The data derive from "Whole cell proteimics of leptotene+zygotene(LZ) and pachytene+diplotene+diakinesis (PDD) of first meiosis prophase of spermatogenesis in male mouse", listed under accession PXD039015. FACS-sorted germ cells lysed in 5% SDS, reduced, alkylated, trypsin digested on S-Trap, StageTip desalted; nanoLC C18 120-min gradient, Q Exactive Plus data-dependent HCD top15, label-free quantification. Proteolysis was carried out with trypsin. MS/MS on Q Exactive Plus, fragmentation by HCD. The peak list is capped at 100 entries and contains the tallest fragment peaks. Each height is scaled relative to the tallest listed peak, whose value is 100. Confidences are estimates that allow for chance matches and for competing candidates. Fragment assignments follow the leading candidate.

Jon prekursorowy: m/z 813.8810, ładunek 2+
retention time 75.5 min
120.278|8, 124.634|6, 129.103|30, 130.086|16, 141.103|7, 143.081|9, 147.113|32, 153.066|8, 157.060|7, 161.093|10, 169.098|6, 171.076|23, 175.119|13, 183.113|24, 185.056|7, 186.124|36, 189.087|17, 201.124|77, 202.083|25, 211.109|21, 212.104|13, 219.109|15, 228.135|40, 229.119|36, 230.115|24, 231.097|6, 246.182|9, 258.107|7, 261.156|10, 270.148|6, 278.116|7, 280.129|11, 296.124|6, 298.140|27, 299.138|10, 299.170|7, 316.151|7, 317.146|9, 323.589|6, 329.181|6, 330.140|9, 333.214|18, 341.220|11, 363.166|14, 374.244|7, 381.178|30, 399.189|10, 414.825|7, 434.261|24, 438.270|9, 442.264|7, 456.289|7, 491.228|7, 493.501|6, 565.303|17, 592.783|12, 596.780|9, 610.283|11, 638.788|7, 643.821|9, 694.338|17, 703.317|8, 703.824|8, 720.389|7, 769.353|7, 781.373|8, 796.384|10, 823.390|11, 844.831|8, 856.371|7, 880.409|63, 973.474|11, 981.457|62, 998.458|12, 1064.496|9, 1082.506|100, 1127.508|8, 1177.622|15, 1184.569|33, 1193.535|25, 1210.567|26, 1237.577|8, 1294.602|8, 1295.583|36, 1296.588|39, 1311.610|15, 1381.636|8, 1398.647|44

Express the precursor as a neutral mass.
1625.747 Da, found by subtracting 1.00728 from the m/z and multiplying the difference by 2.

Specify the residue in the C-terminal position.
That is lysine (K).

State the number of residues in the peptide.
Its length is 15 residues.

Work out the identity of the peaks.
129.103 -> y1-H2O | 130.086 -> y1-NH3 | 147.113 -> y1 | 161.093 -> int ST-CO | 171.076 -> int ST-H2O | 189.087 -> int ST | 201.124 -> a2 | 211.109 -> b2-H2O | 212.104 -> int TQ-H2O | 229.119 -> b2 | 230.115 -> int TQ | 246.182 -> y2 | 298.140 -> b3-H2O | 299.138 -> int STQ-H2O | 316.151 -> b3 | 317.146 -> int STQ | 333.214 -> y3 | 399.189 -> b4-H2O | 434.261 -> y4 | 491.228 -> y9^2 | 565.303 -> y5 | 596.780 -> y11-H2O^2 | 823.390 -> y7 | 880.409 -> y8 | 981.457 -> y9 | 1064.496 -> y10-H2O | 1082.506 -> y10 | 1193.535 -> y11-NH3 | 1210.567 -> y11 | 1311.610 -> y12 | 1398.647 -> y13

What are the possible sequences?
{"EVSTQTTGEEMTSVK": "confident, 99%"}
Likely co-fragmented peptide: LNITPNSGATGNNAGPK (2+, m/z 813.42): 228.135 -> b2 | 341.220 -> b3 | 442.264 -> b4 | 973.474 -> y11 | 1184.569 -> y13